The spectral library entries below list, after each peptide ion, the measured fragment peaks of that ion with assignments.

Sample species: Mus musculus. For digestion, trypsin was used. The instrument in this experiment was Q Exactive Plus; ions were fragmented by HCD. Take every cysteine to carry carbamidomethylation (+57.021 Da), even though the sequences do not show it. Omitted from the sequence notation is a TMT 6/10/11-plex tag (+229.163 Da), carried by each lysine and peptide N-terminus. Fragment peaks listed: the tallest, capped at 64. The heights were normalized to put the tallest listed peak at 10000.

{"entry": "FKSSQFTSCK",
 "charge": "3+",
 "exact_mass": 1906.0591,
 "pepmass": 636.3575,
 "data": [[107.967, 538], [108.044, 327], [109.076, 766], [110.071, 884], [120.081, 639, "imm. F"], [136.075, 312], [156.122, 272], [173.149, 585], [175.118, 263], [176.159, 317], [188.159, 914], [201.101, 1675], [221.159, 255], [229.166, 323], [230.169, 10000, "tag ion"], [248.180, 2149], [329.156, 292], [349.242, 822, "a1"], [353.752, 440], [376.274, 1984, "y1"], [377.237, 791, "b1"], [397.270, 732], [411.266, 981, "b3²⁺"], [440.786, 820], [454.782, 1318, "b4²⁺"], [463.295, 242], [477.321, 288], [504.813, 3314], [518.812, 2288, "b5²⁺"], [536.305, 1812, "y2"], [550.822, 810], [578.348, 1936], [579.061, 735], [592.346, 1810, "b6²⁺"], [620.858, 762], [623.336, 2673, "y3"], [628.872, 645], [630.355, 933, "prec-H2O³⁺"], [630.686, 1499, "prec-NH3³⁺"], [642.870, 1159, "b7²⁺"], [724.383, 2625, "y4"], [734.492, 263, "b2"], [752.397, 270], [765.917, 714, "y9²⁺"], [775.405, 687], [839.451, 539], [839.958, 1029], [854.462, 247], [858.964, 280], [866.461, 603], [867.961, 877], [871.452, 1302, "y5"], [873.449, 257], [874.969, 3144], [875.469, 5103], [1173.566, 242, "y8"], [1503.782, 250], [1573.760, 246], [1574.791, 258], [1590.793, 523], [1592.794, 611], [1594.795, 248], [1596.807, 529], [1598.809, 298]]}
ID confidence: 99%

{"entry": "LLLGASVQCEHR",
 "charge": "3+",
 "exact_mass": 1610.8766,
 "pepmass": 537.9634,
 "data": [[101.071, 845, "imm. Q"], [110.071, 4428, "imm. H"], [112.087, 700, "imm. R-NH3"], [115.086, 598], [116.070, 784], [120.081, 1810], [136.075, 781], [158.092, 1256, "y1-NH3"], [159.112, 1649], [175.118, 10000, "y1"], [183.148, 886], [188.159, 868], [198.087, 955], [211.143, 602], [230.169, 9664, "tag ion"], [248.180, 3488], [269.123, 753], [308.729, 1007], [312.176, 3017, "y2"], [315.258, 1041, "a1"], [322.726, 637], [338.882, 641], [343.253, 3476, "b1"], [356.152, 779, "y5-H2O²⁺"], [356.643, 857, "y5-NH3²⁺"], [356.891, 845], [359.253, 1633], [373.250, 1378], [374.901, 1297], [376.274, 3263], [407.780, 604], [441.219, 777, "y3"], [447.311, 1640], [456.337, 5104, "b2"], [464.322, 1979], [465.218, 918], [477.322, 746], [478.319, 4175], [520.863, 747], [523.666, 1555], [523.839, 945], [534.861, 3450], [545.302, 982], [569.421, 2493, "b3"], [570.380, 3507], [601.249, 2292, "y4"], [605.898, 2488], [626.441, 4939, "b4"], [629.342, 593], [658.385, 1137], [669.483, 730, "a5"], [692.428, 882], [697.478, 2722, "b5"], [711.297, 873, "y5-H2O"], [712.280, 1319, "y5-NH3"], [719.946, 728], [727.944, 2350], [728.446, 4223], [729.307, 2611, "y5"], [766.501, 1706, "b6-H2O"], [784.509, 2196, "b6"], [868.521, 1717], [915.404, 609, "y7"], [1298.760, 716]]}
ID confidence: 99%

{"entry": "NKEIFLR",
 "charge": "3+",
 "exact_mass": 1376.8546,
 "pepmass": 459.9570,
 "data": [[110.071, 2728], [112.087, 589, "imm. R-NH3"], [115.087, 525], [116.071, 911], [120.081, 4338, "imm. F"], [136.075, 1470], [142.122, 1035], [152.107, 504], [156.113, 566], [157.132, 285], [158.092, 1791, "y1-NH3"], [159.091, 471], [169.133, 499], [173.149, 516], [175.118, 7278, "y1"], [175.156, 523], [187.143, 1425], [188.159, 872], [190.053, 415], [197.128, 679], [215.139, 673], [221.128, 293], [229.166, 706], [230.169, 10000, "tag ion"], [233.164, 1252], [248.180, 6365], [258.144, 681], [261.158, 1175], [271.176, 679, "y2-NH3"], [288.202, 518, "y2"], [323.734, 890], [329.238, 521], [343.253, 495], [344.213, 281, "b1"], [346.207, 1331], [351.238, 1055, "b2²⁺"], [358.227, 552], [376.274, 2221], [401.761, 1979], [415.759, 4714, "b3²⁺"], [418.246, 558, "y3-NH3"], [433.295, 888], [442.320, 1069], [445.274, 887], [454.281, 622, "prec-NH3³⁺"], [458.303, 1056], [472.301, 4447, "b4²⁺"], [531.335, 505], [531.837, 1348], [544.321, 498], [545.835, 3780, "b5²⁺"], [548.354, 1007, "y4"], [558.360, 725], [574.853, 768], [602.363, 844], [610.370, 1562], [610.870, 4566], [611.371, 5430], [611.835, 516], [705.426, 590], [762.465, 753], [763.467, 758], [1063.603, 1094], [1065.610, 863]]}
ID confidence: 99%